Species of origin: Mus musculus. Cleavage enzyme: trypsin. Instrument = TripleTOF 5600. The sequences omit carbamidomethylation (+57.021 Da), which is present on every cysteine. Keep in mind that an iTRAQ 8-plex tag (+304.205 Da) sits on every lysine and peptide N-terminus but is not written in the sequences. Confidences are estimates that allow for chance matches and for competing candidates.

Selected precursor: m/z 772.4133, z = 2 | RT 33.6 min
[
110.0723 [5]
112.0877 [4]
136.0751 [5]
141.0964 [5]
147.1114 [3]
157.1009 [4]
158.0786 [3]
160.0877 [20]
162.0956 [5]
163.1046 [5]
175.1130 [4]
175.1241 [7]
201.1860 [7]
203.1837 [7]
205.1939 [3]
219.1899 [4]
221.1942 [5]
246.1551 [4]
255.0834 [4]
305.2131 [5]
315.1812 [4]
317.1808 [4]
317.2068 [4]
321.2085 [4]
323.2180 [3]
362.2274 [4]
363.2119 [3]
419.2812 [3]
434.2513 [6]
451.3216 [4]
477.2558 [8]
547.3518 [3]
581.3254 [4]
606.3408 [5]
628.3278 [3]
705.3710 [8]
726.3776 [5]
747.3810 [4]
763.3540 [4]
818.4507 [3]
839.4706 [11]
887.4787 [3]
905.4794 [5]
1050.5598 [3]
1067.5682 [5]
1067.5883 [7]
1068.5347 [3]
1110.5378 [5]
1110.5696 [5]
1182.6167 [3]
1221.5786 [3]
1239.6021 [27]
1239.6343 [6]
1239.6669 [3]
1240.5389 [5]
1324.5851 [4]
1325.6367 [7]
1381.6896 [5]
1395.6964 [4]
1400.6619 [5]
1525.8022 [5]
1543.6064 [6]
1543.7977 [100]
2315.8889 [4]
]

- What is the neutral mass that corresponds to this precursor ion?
  Neutral mass: 1542.812 Da; formula: (m/z − 1.00728) × 2.

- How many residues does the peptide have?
  Length: 11 residues.

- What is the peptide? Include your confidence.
  GDLDISYITSR
Chance of being right: 0.99

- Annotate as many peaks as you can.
  112.0877 = R-17 immonium, 136.0751 = Y immonium, 305.2131 = tag ion, 362.2274 = b1, 477.2558 = b2, 705.3710 = b4, 726.3776 = y6, 818.4507 = b5, 839.4706 = y7, 887.4787 = b6-18, 905.4794 = b6, 1050.5598 = b7-18, 1067.5682 = y9, 1068.5347 = b7, 1182.6167 = y10

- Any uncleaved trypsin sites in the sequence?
  The peptide contains none.

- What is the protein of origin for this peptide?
  Cyclin-G-associated kinase (Gak, Q99KY4), residues 404 to 414.